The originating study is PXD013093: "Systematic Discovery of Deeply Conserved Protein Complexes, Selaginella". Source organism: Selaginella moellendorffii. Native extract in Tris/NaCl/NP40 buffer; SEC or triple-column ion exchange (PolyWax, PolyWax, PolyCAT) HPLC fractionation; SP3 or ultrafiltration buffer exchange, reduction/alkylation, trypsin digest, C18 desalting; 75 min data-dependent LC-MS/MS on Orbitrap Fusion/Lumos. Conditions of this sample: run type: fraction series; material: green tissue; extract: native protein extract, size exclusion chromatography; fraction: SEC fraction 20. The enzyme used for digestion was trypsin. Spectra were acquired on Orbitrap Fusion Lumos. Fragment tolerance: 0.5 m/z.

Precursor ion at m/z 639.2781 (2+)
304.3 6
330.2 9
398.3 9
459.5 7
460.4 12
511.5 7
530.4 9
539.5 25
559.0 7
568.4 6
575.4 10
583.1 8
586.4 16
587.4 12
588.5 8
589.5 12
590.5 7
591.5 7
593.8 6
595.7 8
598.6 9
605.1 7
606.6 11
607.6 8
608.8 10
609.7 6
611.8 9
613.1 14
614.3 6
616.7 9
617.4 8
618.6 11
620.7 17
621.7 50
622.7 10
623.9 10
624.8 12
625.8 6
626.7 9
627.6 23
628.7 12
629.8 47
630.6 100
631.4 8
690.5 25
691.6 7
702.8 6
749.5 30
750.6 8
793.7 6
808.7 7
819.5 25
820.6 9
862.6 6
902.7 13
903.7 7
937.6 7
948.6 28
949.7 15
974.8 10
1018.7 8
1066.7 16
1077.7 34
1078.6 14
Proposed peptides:
1. SLEEEDDGVER (prob. 0.99)
Theoretical neutral mass: 1276.5419 Da
Precursor mass error: -0.2 ppm
Explained intensity: 38%
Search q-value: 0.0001
Neutral mass: 1276.542 Da
Stretches of unproven order: S1-L2, G8-V9, E10-R11
Assigned peaks: 304.3 [y(2)], 330.2 [b(3)], 459.5 [b(4)], 460.4 [y(4)], 539.5 [y(9)++], 575.4 [y(5)], 630.6 [prec-H2O++], 690.5 [y(6)], 691.6 [y(6) isotope], 819.5 [y(7)], 820.6 [y(7) isotope], 948.6 [y(8)], 949.7 [y(8) isotope], 974.8 [b(9)], 1077.7 [y(9)], 1078.6 [y(9) isotope]